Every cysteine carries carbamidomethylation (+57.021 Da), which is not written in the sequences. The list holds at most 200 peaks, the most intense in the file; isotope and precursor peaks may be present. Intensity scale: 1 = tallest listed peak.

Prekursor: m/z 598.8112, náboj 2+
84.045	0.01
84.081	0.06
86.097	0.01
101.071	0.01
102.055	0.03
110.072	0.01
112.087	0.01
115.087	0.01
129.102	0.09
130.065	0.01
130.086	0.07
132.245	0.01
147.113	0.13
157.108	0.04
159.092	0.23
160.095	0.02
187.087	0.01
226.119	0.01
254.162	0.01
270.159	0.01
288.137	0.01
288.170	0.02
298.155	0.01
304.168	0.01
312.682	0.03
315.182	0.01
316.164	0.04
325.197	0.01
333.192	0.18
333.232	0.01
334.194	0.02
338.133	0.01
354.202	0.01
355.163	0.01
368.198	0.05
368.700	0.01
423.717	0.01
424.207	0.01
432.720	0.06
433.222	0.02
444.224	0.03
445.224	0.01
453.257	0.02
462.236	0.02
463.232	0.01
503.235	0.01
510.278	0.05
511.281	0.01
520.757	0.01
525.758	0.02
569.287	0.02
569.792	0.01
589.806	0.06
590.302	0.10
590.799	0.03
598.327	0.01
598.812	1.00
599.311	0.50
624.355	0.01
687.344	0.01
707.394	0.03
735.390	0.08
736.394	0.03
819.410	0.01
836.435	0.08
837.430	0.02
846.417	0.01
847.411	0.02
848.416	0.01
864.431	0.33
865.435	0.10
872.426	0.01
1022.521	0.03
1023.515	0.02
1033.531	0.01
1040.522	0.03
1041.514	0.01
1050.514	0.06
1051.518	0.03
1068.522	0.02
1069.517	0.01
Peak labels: {"84.045": "imm(E-H2O)", "84.081": "imm(K-NH3)", "101.071": "imm(Q)", "102.055": "imm(E)", "112.087": "imm(R-NH3)", "129.102": "y(1)-H2O", "130.086": "y(1)-NH3", "147.113": "y(1)", "159.092": "imm(W)", "160.095": "imm(W) isotope", "226.119": "int(PQ)", "254.162": "b(2)", "304.168": "b(7)++", "315.182": "y(2)-H2O", "316.164": "y(2)-NH3", "325.197": "b(3)", "333.192": "y(2)", "334.194": "y(2) isotope", "355.163": "int(PQE)", "368.198": "b(8)++", "368.700": "b(8)++ isotope", "423.717": "b(9)-H2O++", "424.207": "b(9)-NH3++", "432.720": "b(9)++", "433.222": "b(9)++ isotope", "444.224": "y(3)-H2O", "445.224": "y(3)-H2O isotope", "453.257": "b(5)", "462.236": "y(3)", "463.232": "y(9)-H2O++", "510.278": "b(6)", "511.281": "b(6) isotope", "520.757": "y(10)++", "525.758": "b(10)++", "589.806": "p-H2O++", "598.812": "p++", "599.311": "p++ isotope", "687.344": "y(5)", "707.394": "a(8)", "735.390": "b(8)", "736.394": "b(8) isotope", "836.435": "a(9)", "846.417": "b(9)-H2O", "847.411": "b(9)-NH3", "848.416": "b(9)-NH3 isotope", "864.431": "b(9)", "865.435": "b(9) isotope", "872.426": "y(8)", "1022.521": "a(10)", "1040.522": "y(10)", "1050.514": "b(10)", "1051.518": "b(10) isotope"}
Match: RPAGAGPQEWK - secure, 99%
PTMs: none
Molecular formula: C53H81N17O15
Monoisotopic mass: 1195.6098 Da
Error: -1.6 ppm
Cleavages seen: 9 of 10
Residues whose order the peaks leave open: G4-A5

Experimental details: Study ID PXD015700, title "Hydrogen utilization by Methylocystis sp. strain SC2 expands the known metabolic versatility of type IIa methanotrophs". The sample comes from Methylocystis hydrogenophila. Recorded for this sample: strain: SC2; material: cells. Digest: trypsin. Which instrument? Q Exactive.